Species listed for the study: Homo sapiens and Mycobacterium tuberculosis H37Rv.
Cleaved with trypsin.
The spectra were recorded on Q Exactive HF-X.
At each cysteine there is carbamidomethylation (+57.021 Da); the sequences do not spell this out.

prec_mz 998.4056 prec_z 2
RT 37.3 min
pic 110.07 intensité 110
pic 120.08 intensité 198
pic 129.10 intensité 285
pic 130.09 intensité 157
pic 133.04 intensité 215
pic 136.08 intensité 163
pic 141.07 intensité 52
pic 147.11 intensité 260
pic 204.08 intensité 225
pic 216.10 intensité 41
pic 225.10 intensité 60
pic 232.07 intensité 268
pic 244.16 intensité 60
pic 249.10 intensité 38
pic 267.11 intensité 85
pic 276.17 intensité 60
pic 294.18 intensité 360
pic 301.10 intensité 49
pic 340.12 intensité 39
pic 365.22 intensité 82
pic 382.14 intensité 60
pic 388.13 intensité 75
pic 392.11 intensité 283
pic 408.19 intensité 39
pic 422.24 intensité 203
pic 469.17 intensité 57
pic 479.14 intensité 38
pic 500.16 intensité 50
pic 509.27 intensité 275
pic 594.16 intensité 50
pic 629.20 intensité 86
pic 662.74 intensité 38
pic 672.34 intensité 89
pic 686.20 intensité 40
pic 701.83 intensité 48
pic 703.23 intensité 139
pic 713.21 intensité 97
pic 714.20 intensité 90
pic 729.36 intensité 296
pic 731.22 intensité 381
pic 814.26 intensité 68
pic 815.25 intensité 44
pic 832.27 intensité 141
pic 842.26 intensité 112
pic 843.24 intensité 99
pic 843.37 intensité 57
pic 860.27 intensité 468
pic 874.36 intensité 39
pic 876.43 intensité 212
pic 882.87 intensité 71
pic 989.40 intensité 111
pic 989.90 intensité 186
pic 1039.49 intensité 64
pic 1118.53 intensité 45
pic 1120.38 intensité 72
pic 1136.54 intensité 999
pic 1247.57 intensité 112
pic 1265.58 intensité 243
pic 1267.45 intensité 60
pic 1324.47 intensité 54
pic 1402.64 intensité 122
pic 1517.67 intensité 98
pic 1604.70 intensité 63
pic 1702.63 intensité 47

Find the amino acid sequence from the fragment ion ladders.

The precursor at m/z 998.4056, charge 2+, has a neutral mass of 1994.797 Da.

The y series is read from the C-terminus and starts from water plus a proton (19.018):
y1 147.11: +128.09 = K
y2 294.18: +147.07 = F
y3 365.22: +71.04 = A
y4 422.24: +57.02 = G
y5 509.27: +87.03 = S
y6 672.34: +163.07 = Y
y7 729.36: +57.02 = G
y8 876.43: +147.07 = F
y9 1039.49: +163.06 = Y
y10 1136.54: +97.05 = P
y11 1265.58: +129.04 = E
y12 1402.64: +137.06 = H
y13 1517.67: +115.03 = tentatively D
y14 1604.70: +87.03 = S
Gap from the last y ion to MH+: 391.10 = an unread stretch

For the b series, read from the N-terminus and start from a proton (1.007):
b2 232.07: +231.06 = a mass that would fit A + C(+57.02)
b3 392.11: +160.04 = C(+57.02)
b4 479.14: +87.03 = S
b5 594.16: +115.02 = tentatively D
b6 731.22: +137.06 = H
b7 860.27: +129.05 = E
b9 1120.38: +260.11 = a mass that would fit L/I + M(+15.99), or P + Y
b10 1267.45: +147.07 = F
b11 1324.47: +57.02 = G
b(n) 1702.63: +378.16 = an unread stretch
How far from the last b ion to MH+ minus water? 275.16 = a mass that would fit F + K

Putting the steps together: <231.06>CS<115.02>HEPYFGYSGAFK. This is not a full sequence.

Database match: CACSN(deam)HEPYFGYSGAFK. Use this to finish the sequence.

231.06: C(cam)A, 231.068 by calculation
115.02: N(deam), 115.027 by calculation
Calculated mass 1994.793 Da; observed 1994.797 Da.

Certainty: 99%
Labelled peaks: [(110.07, "imm. H"), (120.08, "imm. F"), (129.10, "y1-H2O"), (130.09, "y1-NH3"), (133.04, "a1"), (136.08, "imm. Y"), (147.11, "y1"), (204.08, "a2"), (216.10, "internal SGA"), (232.07, "b2"), (249.10, "internal HE-H2O"), (267.11, "internal HE"), (276.17, "y2-H2O"), (294.18, "y2"), (340.12, "internal SN(deam)H"), (365.22, "y3"), (382.14, "internal N(deam)HE"), (392.11, "b3"), (408.19, "internal PYF"), (422.24, "y4"), (469.17, "internal SN(deam)HE"), (479.14, "b4"), (500.16, "internal CSN(deam)H"), (509.27, "y5"), (594.16, "b5"), (662.74, "b11++"), (672.34, "y6"), (701.83, "y12++"), (703.23, "a6"), (713.21, "b6-H2O"), (714.20, "b6-NH3"), (729.36, "y7"), (731.22, "b6"), (832.27, "a7"), (842.26, "b7-H2O"), (843.24, "b7-NH3"), (860.27, "b7"), (874.36, "y15-NH3++"), (876.43, "y8"), (882.87, "y15++"), (989.40, "parent-H2O++"), (989.90, "parent-NH3++"), (1039.49, "y9"), (1118.53, "y10-H2O"), (1120.38, "b9"), (1136.54, "y10"), (1247.57, "y11-H2O"), (1265.58, "y11"), (1267.45, "b10"), (1324.47, "b11"), (1402.64, "y12"), (1517.67, "y13"), (1604.70, "y14"), (1702.63, "b15")]